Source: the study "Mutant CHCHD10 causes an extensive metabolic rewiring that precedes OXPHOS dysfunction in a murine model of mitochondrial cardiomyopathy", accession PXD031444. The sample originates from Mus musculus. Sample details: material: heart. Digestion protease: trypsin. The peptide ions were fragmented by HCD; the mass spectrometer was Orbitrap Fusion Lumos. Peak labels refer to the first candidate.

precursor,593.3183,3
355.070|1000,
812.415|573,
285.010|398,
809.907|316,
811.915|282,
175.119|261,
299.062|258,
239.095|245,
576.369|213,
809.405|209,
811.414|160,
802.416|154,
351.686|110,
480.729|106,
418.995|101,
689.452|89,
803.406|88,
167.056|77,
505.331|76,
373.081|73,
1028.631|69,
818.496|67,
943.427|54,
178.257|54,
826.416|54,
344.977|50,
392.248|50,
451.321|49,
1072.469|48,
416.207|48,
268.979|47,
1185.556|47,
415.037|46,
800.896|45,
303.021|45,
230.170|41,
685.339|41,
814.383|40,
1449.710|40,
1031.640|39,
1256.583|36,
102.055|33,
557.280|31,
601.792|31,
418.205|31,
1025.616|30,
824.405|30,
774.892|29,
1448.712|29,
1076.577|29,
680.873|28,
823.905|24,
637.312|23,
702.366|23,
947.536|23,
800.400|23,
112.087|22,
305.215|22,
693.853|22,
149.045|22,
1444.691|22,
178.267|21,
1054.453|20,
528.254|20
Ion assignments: [(175.119, "y(1)"), (418.205, "y(3)"), (702.366, "y(5)"), (351.686, "y(5)^2"), (416.207, "y(6)^2"), (480.729, "y(7)^2"), (601.792, "y(9)^2"), (637.312, "y(10)^2"), (693.853, "y(11)^2"), (392.248, "b(1)"), (505.331, "b(2)"), (576.369, "b(3)"), (689.452, "b(4)"), (818.496, "b(5)"), (947.536, "b(6)"), (1076.577, "b(7)"), (680.873, "b(9)^2"), (802.416, "b(11)^2"), (557.280, "y(4)-17"), (685.339, "y(5)-17"), (814.383, "y(6)-17"), (943.427, "y(7)-17"), (1072.469, "y(8)-17"), (1185.556, "y(9)-17"), (1256.583, "y(10)-17"), (528.254, "int QRQD"), (102.055, "imm E"), (112.087, "imm R-17"), (305.215, "cleaved tag")]
Putative IDs:
- (+304.21)-SLALEEEQRQDR: 0.99
PTMs: a TMTpro tag on the N-terminus
Elemental formula: C67[13C]7H125N21[15N]2O27
Theoretical neutral mass: 1776.9291 Da
Precursor error: +2.2 ppm
Share of listed intensity explained: 28%
Protein: Protein-cysteine N-palmitoyltransferase HHAT-like protein (Hhatl, Q9D1G3)
Position in protein: 488-499
Measured neutral mass: 1776.933 Da
Order taken from the database: Q8-R9, Q10-D11